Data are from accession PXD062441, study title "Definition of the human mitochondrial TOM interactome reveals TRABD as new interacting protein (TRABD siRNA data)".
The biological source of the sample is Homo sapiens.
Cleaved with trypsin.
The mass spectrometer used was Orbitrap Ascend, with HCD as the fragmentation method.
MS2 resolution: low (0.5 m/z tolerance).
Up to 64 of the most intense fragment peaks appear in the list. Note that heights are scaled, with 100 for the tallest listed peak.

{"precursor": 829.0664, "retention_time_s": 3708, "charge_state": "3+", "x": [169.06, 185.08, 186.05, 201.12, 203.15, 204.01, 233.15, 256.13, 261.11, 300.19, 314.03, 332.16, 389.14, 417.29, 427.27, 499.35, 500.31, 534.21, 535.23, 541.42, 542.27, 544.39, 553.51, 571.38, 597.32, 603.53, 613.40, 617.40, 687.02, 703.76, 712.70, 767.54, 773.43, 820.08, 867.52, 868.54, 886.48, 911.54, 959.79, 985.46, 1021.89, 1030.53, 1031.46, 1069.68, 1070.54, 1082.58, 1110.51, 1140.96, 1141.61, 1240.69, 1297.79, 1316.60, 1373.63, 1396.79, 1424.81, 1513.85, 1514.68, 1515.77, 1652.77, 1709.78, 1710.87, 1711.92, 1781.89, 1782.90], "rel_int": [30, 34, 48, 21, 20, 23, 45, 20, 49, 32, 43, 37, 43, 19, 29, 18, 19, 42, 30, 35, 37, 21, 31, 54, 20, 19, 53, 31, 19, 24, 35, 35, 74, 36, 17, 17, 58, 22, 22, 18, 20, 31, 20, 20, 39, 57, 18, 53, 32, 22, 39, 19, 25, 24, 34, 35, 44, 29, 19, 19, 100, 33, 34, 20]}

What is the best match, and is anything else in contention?
VMTIPYQPMPASSPVIC(cam)AGGQDR(+10)
Estimated confidence: 99%

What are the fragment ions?
y1 at 185.08 | a2 at 203.15 | y2 at 300.19 | b3 at 332.16 | a4 or b7++ at 417.29 | b4-H2O at 427.27 | y5 or b5 at 542.27 | y6 at 613.40 | y14++ at 712.70 | y7 at 773.43 | y8-H2O at 868.54 | y8 at 886.48 | y9 at 985.46 | y10 at 1082.58 | b12 at 1316.60 | y14 at 1424.81 | y16 at 1652.77